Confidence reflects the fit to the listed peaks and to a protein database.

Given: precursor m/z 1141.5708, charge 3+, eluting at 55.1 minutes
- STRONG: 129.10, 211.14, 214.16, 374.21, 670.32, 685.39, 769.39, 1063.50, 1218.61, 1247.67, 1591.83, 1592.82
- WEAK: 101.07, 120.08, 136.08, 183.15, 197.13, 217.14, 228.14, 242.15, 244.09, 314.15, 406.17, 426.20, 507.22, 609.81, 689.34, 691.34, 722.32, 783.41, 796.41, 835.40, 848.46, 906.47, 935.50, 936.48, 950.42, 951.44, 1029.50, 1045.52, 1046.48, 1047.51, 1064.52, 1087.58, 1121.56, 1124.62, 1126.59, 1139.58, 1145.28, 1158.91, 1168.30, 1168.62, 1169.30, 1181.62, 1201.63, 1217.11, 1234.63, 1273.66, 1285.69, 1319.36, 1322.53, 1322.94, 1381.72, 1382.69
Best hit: NYQTSQLDLPLCLGGEVPLYPWSYPNDVIK (fairly high)
Elemental formula: C158H236N36O47S | Precursor error: +0.0 ppm | Intensity explained: 47% | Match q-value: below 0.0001 | Taxon: Akkermansia muciniphila | Precursor neutral mass: 3421.691 Da | Residues whose order the peaks leave open: N1-Q3, S5-Q6, P10-L11, C12-V17, P18-L19, P25-K30
Annotation: imm Q 101.07, y1-H2O 129.10, imm Y 136.08, internal-LGG 228.14, internal-GGE 244.09, internal-PLC 314.15, internal-PLY 374.21, b3 406.17, internal-PNDV 426.20, b4 507.22, y10(2+) 609.81, y6 685.39, y11(2+) 691.34, b6 722.32, y13(2+) 796.41, b7 835.40, y7 848.46, y8 935.50, b8 950.42, b9-H2O 1045.52, b9-NH3 1046.48, b9 1063.50, y9 1121.56, y10 1218.61, b11 1273.66, y13 1591.83

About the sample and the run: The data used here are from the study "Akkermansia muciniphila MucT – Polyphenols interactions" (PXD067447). The sample derives from Akkermansia muciniphila ATCC BAA-835. Recorded for this sample: strain: MucT (ATCC BAA-835); material: cells; medium: basal medium; treatment: vehicle control; time: 12 h. Proteins were proteolysed with trypsin. Instrument and fragmentation method: Orbitrap Exploris 480, HCD.